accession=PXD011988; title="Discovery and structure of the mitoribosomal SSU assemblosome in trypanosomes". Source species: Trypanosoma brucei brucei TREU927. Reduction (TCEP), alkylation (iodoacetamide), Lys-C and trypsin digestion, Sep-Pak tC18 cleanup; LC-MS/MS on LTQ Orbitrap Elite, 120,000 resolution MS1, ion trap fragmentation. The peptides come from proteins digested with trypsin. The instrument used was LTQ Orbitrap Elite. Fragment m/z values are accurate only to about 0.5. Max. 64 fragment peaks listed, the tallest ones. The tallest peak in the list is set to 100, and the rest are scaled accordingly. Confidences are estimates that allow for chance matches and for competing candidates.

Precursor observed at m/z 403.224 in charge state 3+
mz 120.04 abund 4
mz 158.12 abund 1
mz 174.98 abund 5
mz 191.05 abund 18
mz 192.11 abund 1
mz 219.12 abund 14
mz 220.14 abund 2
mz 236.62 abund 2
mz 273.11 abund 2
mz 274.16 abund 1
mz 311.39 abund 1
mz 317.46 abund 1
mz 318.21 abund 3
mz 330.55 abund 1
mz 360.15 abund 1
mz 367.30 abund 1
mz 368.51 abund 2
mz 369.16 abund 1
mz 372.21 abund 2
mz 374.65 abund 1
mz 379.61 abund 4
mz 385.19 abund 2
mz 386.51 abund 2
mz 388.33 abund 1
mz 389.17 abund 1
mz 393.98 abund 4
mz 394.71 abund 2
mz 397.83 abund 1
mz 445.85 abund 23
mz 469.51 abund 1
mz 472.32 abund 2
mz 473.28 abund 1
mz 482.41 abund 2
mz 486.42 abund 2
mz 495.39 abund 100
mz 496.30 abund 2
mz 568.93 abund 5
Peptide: AFVFRDPSLR (prob. 99%)
Elemental formula: C56H86N16O14
Calculated monoisotopic mass: 1206.6509 Da
Intensity explained: 81%
Organism: Trypanosoma brucei
Neutral mass: 1206.650 Da
Marked peaks:
495.39  y8^2
445.85  y7^2
191.05  a2
219.12  b2
174.98  y1
568.93  y9^2
379.61  y9^3
120.04  Imm-F
318.21  b3
472.32  y4